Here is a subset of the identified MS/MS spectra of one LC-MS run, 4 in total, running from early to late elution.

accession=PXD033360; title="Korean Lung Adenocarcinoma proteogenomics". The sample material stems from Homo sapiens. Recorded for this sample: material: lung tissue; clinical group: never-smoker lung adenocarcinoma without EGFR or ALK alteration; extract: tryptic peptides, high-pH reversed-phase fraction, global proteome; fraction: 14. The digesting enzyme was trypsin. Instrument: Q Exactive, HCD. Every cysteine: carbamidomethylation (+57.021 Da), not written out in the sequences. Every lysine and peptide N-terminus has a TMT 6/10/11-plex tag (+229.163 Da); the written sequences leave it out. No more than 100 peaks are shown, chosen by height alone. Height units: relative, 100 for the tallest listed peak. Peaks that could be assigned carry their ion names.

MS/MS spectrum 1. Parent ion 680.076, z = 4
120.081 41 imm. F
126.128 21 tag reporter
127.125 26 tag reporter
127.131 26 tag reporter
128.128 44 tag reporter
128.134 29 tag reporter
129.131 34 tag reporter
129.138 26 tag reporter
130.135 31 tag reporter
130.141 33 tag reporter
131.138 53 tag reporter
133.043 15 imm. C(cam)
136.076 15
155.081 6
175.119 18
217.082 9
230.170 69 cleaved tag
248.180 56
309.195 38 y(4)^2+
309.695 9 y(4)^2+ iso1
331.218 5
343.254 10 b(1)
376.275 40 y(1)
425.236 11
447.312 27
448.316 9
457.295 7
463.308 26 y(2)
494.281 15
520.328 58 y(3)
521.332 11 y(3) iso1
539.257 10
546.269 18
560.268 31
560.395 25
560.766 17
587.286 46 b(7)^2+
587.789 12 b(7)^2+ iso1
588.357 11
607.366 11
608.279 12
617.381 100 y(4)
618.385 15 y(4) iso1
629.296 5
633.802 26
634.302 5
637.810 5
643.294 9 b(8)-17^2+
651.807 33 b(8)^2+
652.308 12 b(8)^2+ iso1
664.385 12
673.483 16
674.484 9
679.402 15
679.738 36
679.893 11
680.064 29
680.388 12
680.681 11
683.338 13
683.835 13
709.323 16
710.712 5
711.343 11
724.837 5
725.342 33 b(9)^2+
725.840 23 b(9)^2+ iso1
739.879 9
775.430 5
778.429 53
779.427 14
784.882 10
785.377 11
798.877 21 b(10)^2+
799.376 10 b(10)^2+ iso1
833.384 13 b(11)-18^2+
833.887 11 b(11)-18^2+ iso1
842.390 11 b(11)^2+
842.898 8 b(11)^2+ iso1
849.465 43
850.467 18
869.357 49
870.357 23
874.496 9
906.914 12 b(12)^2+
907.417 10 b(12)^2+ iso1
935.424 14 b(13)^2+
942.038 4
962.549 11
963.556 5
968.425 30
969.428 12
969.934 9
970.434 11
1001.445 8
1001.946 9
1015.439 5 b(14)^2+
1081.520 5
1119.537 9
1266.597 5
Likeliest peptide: IN[Deamidated]HCRFDEFFSEGCAPGSK
Probability: 0.85

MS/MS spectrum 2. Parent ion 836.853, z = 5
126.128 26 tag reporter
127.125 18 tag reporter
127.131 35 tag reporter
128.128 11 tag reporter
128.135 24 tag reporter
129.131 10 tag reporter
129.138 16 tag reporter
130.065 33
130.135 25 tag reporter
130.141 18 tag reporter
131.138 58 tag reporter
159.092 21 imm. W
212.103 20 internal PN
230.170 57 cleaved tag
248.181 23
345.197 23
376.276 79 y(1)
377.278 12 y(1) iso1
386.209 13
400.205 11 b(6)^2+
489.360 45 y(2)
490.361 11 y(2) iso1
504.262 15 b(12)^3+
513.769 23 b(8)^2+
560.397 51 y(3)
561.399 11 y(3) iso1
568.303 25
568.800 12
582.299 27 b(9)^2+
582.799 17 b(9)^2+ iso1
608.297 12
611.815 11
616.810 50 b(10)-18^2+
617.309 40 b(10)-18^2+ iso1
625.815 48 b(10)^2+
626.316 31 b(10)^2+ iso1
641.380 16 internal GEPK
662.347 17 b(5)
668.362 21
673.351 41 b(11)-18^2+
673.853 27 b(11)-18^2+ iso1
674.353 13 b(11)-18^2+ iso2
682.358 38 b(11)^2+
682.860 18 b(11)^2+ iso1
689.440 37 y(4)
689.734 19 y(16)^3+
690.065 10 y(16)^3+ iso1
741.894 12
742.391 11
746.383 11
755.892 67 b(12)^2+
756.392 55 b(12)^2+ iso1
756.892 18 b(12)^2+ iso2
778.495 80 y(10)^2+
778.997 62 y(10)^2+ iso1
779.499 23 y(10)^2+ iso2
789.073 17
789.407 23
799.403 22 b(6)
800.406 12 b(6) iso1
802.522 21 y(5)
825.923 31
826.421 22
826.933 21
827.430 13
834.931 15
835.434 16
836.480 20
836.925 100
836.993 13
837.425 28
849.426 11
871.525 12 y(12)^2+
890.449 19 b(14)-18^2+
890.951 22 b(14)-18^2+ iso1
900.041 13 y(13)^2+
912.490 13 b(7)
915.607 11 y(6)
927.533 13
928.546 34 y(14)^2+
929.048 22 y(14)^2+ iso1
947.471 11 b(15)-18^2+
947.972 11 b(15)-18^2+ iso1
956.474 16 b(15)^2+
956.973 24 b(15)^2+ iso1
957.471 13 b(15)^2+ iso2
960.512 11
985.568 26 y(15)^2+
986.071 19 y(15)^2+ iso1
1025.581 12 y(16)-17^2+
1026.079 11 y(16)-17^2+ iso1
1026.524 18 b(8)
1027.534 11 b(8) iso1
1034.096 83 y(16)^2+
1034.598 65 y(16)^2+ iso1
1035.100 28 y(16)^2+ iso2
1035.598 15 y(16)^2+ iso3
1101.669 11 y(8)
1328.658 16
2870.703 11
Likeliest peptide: FNGGGHINHSIFWTNLSPNGGGEPKGELLEAIK isolated at M+2
Probability: 0.95

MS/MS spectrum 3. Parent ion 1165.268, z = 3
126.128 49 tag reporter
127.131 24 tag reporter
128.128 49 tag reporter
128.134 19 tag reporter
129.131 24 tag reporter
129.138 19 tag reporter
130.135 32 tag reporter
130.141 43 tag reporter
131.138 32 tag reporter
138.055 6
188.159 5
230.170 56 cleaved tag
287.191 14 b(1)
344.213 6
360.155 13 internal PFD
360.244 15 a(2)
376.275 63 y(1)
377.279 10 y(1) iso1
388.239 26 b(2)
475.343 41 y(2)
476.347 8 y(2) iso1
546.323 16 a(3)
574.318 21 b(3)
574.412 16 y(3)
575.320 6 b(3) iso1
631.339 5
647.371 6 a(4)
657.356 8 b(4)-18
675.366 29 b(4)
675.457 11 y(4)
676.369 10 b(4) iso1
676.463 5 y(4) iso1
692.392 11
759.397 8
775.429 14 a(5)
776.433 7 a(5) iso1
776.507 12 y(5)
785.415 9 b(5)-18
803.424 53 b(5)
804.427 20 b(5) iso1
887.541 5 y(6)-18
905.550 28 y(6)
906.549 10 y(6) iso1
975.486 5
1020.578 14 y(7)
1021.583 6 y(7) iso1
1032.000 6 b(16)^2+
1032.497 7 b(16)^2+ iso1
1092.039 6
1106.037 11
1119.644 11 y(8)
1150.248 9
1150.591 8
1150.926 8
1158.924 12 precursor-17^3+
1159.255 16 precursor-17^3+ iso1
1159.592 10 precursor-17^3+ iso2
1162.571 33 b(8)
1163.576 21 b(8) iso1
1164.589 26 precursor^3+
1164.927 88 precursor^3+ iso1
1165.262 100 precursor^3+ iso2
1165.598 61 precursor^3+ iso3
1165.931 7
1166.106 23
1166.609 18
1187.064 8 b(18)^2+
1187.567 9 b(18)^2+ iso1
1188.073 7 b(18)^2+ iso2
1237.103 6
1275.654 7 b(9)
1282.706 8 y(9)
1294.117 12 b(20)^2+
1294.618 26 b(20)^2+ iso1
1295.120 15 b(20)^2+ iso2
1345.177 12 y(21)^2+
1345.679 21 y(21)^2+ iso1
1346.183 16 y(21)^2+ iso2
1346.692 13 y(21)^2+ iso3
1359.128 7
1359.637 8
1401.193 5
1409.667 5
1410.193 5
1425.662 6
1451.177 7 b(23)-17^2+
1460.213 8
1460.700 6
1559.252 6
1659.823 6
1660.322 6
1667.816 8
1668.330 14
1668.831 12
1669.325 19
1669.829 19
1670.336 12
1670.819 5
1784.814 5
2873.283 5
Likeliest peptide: GTWTQPFDLASTREENFYVDETTVVK isolated at M+2
Probability: 0.99

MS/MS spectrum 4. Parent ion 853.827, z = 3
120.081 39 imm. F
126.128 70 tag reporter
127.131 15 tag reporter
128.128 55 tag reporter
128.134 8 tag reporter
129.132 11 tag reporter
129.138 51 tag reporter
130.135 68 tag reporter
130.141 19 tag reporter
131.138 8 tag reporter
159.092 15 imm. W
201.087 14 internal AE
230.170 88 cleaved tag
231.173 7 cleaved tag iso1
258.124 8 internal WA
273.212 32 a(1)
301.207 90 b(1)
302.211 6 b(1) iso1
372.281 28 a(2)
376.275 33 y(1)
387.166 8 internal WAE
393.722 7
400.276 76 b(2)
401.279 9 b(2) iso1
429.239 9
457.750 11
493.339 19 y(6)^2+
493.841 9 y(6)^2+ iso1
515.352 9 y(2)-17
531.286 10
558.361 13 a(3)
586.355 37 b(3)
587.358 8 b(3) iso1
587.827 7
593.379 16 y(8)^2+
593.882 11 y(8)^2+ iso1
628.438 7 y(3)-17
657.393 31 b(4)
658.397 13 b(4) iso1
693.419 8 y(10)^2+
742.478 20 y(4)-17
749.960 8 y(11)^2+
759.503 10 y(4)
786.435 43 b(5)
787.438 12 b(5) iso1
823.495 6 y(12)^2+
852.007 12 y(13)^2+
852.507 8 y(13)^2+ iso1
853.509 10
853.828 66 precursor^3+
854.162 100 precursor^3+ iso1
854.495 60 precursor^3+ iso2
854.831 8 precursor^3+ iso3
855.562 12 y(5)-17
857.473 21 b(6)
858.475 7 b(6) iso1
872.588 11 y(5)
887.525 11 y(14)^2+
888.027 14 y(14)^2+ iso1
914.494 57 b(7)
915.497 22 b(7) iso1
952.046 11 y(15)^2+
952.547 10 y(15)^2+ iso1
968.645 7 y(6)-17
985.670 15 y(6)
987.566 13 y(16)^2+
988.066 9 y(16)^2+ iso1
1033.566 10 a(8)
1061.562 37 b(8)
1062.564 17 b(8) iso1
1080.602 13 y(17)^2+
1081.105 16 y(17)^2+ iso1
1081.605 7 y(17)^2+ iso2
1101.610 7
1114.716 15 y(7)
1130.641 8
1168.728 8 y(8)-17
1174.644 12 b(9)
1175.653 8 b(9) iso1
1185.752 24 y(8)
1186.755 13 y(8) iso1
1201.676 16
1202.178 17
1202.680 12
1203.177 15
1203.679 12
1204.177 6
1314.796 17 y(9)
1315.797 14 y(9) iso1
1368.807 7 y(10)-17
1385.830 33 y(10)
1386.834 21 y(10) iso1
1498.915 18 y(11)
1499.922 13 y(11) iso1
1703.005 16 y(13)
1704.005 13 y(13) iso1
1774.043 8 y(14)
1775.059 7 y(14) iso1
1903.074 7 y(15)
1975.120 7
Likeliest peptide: AVWAEAGFLAEAELLNLRK
Probability: 0.99